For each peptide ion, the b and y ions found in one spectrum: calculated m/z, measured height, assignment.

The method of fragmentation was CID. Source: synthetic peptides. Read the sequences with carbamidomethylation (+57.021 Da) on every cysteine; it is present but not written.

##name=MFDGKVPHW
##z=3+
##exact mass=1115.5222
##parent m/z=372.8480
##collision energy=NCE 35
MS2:
493.248 → 999 [y8++]
362.200 → 230 [y6++]
419.714 → 180 [y7++]
394.143 → 80 [b3+]
439.209 → 60 [y3+]
456.723 → 60 [b8++]
205.097 → 40 [y1+]
269.642 → 30 [y4++]
279.116 → 30 [b2+]
538.277 → 20 [y4+]
342.156 → 10 [y2+]
579.260 → 10 [b5+]

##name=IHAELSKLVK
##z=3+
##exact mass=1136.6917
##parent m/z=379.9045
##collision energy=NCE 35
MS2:
444.282 → 999 [y8++]
512.811 → 674 [y9++]
251.150 → 275 [b2+]
344.242 → 187 [y6++]
496.300 → 100 [b9++]
451.230 → 87 [b4+]
147.113 → 62 [y1+]
359.265 → 62 [y3+]
446.766 → 50 [b8++]
487.360 → 50 [y4+]
687.476 → 50 [y6+]
322.187 → 37 [b3+]
564.314 → 37 [b5+]
574.392 → 37 [y5+]
246.181 → 25 [y2+]
287.700 → 25 [y5++]
651.346 → 25 [b6+]
408.763 → 12 [y7++]
779.441 → 12 [b7+]

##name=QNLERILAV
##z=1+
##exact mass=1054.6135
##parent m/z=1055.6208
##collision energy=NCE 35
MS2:
938.542 → 999 [b8+]
571.393 → 519 [y5+]
641.337 → 160 [b5+]
813.519 → 90 [y7+]
867.505 → 90 [b7+]
754.421 → 60 [b6+]
927.562 → 50 [y8+]
700.435 → 40 [y6+]
356.193 → 20 [b3+]
485.235 → 10 [b4+]

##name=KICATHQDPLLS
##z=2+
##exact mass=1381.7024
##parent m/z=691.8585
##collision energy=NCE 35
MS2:
639.337 → 999 [b11++]
582.795 → 320 [b10++]
954.446 → 230 [b8+]
429.271 → 80 [y4+]
574.302 → 50 [b5+]
526.253 → 30 [b9++]
711.361 → 30 [b6+]
839.419 → 30 [b7+]
1141.531 → 30 [y10+]
477.727 → 20 [b8++]
627.811 → 20 [y11++]
672.356 → 20 [y6+]
809.415 → 20 [y7+]
910.463 → 20 [y8+]
1254.615 → 20 [y11+]
473.254 → 10 [b4+]
544.298 → 10 [y5+]
981.500 → 10 [y9+]
1164.583 → 10 [b10+]

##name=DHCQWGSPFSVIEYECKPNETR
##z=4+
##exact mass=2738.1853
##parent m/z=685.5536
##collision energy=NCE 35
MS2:
623.633 → 999 [y15+++]
663.293 → 649 [y10++]
934.946 → 639 [y15++]
719.835 → 549 [y11++]
812.885 → 300 [y13++]
871.315 → 290 [b7+]
598.772 → 240 [y9++]
616.305 → 220 [y5+]
769.369 → 210 [y12++]
886.420 → 200 [y14++]
651.272 → 160 [b11++]
671.651 → 150 [y17+++]
652.644 → 140 [y16+++]
772.335 → 110 [b13++]
436.161 → 100 [b7++]
707.814 → 100 [b12++]
978.462 → 100 [y16++]
517.240 → 80 [y8++]
541.182 → 80 [b4+]
542.259 → 80 [y13+++]
558.222 → 80 [b9++]
601.738 → 80 [b10++]
784.283 → 80 [b6+]
829.707 → 80 [y20+++]
480.226 → 70 [y11+++]
733.677 → 70 [y18+++]
1006.973 → 70 [y17++]
452.719 → 60 [y7++]
853.867 → 60 [b14++]
392.645 → 50 [b6++]
727.262 → 50 [b5+]
918.388 → 50 [b15++]
998.404 → 50 [b16++]
413.124 → 40 [b3+]
513.249 → 40 [y12+++]
708.637 → 40 [b17+++]
904.431 → 40 [y7+]
253.093 → 30 [b2+]
308.656 → 30 [y5++]
519.252 → 30 [y4+]
744.400 → 30 [y6+]
855.698 → 30 [b21+++]
1115.436 → 30 [b9+]
276.167 → 20 [y2+]
364.134 → 20 [b5++]
372.704 → 20 [y6++]
442.531 → 20 [y10+++]
484.688 → 20 [b8++]
591.282 → 20 [y14+++]
740.987 → 20 [b18+++]
875.393 → 20 [y21+++]
968.368 → 20 [b8+]
1062.451 → 20 [b17++]
1110.978 → 20 [b18++]
260.130 → 10 [y4++]
399.517 → 10 [y9+++]
822.016 → 10 [b20+++]

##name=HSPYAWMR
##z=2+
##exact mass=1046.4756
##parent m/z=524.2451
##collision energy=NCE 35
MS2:
823.392 → 999 [y6+]
225.098 → 330 [b2+]
910.424 → 150 [y7+]
455.716 → 50 [y7++]
492.239 → 20 [y3+]
726.339 → 20 [y5+]
412.200 → 10 [y6++]
563.276 → 10 [y4+]
873.371 → 10 [b7+]

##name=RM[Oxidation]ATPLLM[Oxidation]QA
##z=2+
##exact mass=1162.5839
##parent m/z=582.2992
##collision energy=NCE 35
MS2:
799.449 → 999 [b7+]
537.775 → 679 [b9++]
476.229 → 450 [b4+]
573.281 → 430 [b5+]
946.485 → 430 [b8+]
473.746 → 420 [b8++]
688.370 → 420 [y6+]
686.365 → 290 [b6+]
365.149 → 260 [y3+]
478.233 → 160 [y4+]
218.114 → 80 [y2+]
400.228 → 80 [b7++]
375.181 → 60 [b3+]
789.417 → 50 [y7+]
860.455 → 20 [y8+]
343.686 → 10 [b6++]

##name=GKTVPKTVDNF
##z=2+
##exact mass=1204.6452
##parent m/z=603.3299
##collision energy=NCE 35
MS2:
820.420 → 999 [y7+]
595.272 → 700 [y5+]
1020.536 → 350 [y9+]
386.240 → 324 [b4+]
919.488 → 195 [y8+]
520.790 → 182 [b10++]
926.531 → 182 [b9+]
811.504 → 91 [b8+]
186.124 → 78 [b2+]
463.769 → 78 [b9++]
574.819 → 65 [y10++]
280.129 → 52 [y2+]
356.721 → 39 [b7++]
287.171 → 26 [b3+]
395.156 → 26 [y3+]
483.293 → 26 [b5+]
494.225 → 26 [y4+]
510.772 → 26 [y9++]
611.388 → 26 [b6+]
723.367 → 26 [y6+]
410.714 → 13 [y7++]
712.435 → 13 [b7+]
1040.573 → 13 [b10+]